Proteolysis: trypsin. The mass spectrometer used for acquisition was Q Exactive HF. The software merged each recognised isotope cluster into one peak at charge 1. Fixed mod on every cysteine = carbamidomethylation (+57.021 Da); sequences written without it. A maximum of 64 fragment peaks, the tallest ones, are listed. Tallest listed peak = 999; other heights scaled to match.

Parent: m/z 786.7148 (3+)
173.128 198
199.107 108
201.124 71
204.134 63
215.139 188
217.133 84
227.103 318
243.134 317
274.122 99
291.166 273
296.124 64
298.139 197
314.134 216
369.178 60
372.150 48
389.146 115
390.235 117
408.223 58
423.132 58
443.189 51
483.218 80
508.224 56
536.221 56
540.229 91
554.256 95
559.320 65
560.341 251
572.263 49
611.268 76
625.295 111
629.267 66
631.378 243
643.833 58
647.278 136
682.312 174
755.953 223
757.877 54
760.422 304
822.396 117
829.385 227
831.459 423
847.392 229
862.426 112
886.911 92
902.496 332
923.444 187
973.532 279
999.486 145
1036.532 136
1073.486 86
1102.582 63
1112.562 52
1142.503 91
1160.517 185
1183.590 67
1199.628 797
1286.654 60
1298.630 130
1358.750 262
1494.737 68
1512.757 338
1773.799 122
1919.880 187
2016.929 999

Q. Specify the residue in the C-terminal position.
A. Arginine, symbol R.

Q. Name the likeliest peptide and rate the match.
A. ELVPFEECLELHSTDEGVVR (confidence 0.99)

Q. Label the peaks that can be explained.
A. 559.320 y5 | 862.426 y8 | 999.486 y9 | 1112.562 y10 | 822.396 y14++ | 886.911 y15++ | 1919.880 y16 | 2016.929 y17 | 243.134 b2 | 215.139 a2